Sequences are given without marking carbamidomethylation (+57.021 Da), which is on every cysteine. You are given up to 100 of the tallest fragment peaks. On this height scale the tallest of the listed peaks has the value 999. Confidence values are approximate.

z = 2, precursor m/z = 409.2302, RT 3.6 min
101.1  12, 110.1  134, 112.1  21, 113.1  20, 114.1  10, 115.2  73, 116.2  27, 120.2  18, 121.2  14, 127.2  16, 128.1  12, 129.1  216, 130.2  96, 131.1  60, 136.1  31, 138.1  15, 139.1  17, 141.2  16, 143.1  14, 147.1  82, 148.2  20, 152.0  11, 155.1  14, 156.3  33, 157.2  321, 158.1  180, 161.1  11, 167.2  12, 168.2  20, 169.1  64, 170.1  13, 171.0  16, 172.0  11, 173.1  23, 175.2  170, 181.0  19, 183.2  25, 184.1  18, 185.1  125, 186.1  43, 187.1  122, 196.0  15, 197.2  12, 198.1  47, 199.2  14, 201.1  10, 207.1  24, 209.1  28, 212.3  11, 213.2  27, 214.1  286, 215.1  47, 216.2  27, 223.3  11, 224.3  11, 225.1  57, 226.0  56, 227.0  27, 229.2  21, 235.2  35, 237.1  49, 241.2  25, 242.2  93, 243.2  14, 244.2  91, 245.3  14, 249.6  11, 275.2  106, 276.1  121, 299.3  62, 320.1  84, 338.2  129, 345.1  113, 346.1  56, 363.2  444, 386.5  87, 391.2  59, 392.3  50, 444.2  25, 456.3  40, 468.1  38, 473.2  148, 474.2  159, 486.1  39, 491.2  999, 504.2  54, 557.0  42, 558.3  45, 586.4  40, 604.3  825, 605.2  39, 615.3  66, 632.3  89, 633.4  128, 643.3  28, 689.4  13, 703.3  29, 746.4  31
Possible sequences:
#1 GGVIQSTR, probability 0.99
Modifications: none
Elemental formula: C33H60N12O12
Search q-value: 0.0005
Precursor neutral mass: 816.446 Da
Order taken from the database: none
Ion assignments:
157.2	y1-H2O
175.2	y1
214.1	b3
276.1	y2
345.1	y3-H2O
363.2	y3
473.2	y4-H2O
474.2	y4-NH3
491.2	y4
586.4	y5-H2O
604.3	y5
605.2	y5 iso1
615.3	a7
643.3	b7
703.3	y6

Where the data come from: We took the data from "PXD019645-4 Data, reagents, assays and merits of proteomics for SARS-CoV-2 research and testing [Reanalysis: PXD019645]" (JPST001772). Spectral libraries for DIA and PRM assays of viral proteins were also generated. Protease: trypsin. The instrument used was Orbitrap Fusion Lumos. Fragment tolerance: 0.5 m/z.